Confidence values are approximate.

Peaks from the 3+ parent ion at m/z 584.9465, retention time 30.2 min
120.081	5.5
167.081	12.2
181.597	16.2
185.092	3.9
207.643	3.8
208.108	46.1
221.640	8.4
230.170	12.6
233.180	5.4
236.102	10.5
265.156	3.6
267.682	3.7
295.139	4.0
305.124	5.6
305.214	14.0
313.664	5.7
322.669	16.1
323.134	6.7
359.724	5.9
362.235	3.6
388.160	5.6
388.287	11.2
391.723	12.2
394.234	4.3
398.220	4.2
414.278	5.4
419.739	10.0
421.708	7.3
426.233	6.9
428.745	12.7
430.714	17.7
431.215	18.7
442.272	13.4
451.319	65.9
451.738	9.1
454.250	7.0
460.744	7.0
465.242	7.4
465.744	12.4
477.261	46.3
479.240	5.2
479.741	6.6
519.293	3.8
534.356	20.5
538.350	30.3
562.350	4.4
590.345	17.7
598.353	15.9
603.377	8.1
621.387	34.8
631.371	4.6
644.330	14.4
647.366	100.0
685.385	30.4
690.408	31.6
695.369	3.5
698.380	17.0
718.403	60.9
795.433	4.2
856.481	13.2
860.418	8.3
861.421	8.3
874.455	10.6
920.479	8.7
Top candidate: (tmtpro)-HSDFS(ph)PC(cam)SK(tmtpro)
ID confidence: firm
Molecular formula: C60[13C]14H116N15[15N]4O25PS; Monoisotopic mass: 1751.8199 Da; Share of listed intensity explained: 28%; Bonds covered: 7 of 8; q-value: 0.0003; Taxon: Mus musculus; Precursor neutral mass: 1751.818 Da; Order not shown by the fragments: F4-S5
Labelled peaks:
451.32  y1+
538.35  y2+
698.38  y3+
795.43  y4+
398.22  y4++
442.27  b1+
221.64  b1++
265.16  b2++
644.33  b3+
322.67  b3++
313.66  b3-H2O++
860.42  b5-H3PO4+
430.71  b5-H3PO4++
479.24  b6-H3PO4++
414.28  a1+
120.08  immonium F
305.21  intact tag
431.22  b5-H3PO4++ iso1
861.42  b5-H3PO4+ iso1

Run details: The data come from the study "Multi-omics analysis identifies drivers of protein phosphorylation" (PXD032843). Biological source: Mus musculus. Digestion was done with trypsin. Precursors were fragmented using HCD.